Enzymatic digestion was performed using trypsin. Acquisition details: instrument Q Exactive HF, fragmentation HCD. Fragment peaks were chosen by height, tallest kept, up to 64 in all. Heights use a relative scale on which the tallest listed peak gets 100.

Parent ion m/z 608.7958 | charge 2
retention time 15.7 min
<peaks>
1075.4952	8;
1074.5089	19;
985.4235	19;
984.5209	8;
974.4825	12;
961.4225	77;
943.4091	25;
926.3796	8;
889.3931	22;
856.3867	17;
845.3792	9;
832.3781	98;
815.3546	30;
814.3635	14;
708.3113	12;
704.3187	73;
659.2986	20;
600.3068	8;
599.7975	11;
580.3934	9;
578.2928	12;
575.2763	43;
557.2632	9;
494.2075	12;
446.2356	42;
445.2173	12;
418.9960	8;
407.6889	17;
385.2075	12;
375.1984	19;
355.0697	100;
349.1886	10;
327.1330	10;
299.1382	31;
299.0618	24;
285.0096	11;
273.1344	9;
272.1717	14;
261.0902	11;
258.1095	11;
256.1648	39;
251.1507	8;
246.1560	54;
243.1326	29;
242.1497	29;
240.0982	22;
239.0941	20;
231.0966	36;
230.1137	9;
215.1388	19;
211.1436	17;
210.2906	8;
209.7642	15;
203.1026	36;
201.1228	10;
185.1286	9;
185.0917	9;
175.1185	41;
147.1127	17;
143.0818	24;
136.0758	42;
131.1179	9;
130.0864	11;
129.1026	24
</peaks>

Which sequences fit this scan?
1. AALEQEEAEAR, probability 0.99

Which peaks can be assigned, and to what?
143.0818 b_2, 175.1185 y_1, 185.1286 int AL, 215.1388 int LE-28, 230.1137 int EQ-28, 240.0982 int EQ-18, 243.1326 int LE, 246.1560 y_2, 256.1648 b_3, 258.1095 int EQ, 375.1984 y_3, 385.2075 b_4, 407.6889 y_7-18^2, 446.2356 y_4, 557.2632 y_5-18, 575.2763 y_5, 704.3187 y_6, 814.3635 y_7-18, 815.3546 y_7-17, 832.3781 y_7, 943.4091 y_8-18, 961.4225 y_8, 1074.5089 y_9

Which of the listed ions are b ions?
b2, b3 and b4.